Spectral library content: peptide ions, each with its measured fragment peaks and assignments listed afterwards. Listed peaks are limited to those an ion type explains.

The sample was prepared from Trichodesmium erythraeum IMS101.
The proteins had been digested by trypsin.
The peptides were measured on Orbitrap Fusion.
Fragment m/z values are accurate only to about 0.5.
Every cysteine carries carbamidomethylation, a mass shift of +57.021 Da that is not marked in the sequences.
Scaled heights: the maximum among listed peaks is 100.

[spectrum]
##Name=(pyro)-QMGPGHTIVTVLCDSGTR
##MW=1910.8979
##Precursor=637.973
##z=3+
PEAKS
157.10 (rel. int. 36) y1-H2O
175.14 (rel. int. 60) y1
333.12 (rel. int. 33) y3
420.20 (rel. int. 43) y4
535.25 (rel. int. 39) y5
545.30 (rel. int. 53) y10-H2O++
695.26 (rel. int. 100) y6
805.43 (rel. int. 40) b8
808.29 (rel. int. 40) y7
904.40 (rel. int. 33) b9
987.45 (rel. int. 47) b10-H2O
Certainty: 0.99

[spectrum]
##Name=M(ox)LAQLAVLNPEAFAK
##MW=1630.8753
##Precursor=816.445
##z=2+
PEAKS
233.19 (rel. int. 81) a2
261.11 (rel. int. 99) b2
332.19 (rel. int. 80) b3
365.20 (rel. int. 18) y3
436.23 (rel. int. 31) y4
445.21 (rel. int. 20) y8++
460.18 (rel. int. 28) b4
573.30 (rel. int. 14) b5
644.28 (rel. int. 14) b6
662.31 (rel. int. 100) y6
663.41 (rel. int. 31) y6 isotope
776.39 (rel. int. 42) y7
889.45 (rel. int. 48) y8
890.43 (rel. int. 15) y8 isotope
988.50 (rel. int. 35) y9
1059.54 (rel. int. 70) y10
1060.52 (rel. int. 32) y10 isotope
1172.59 (rel. int. 27) y11
1173.59 (rel. int. 16) y11 isotope
Certainty: 0.99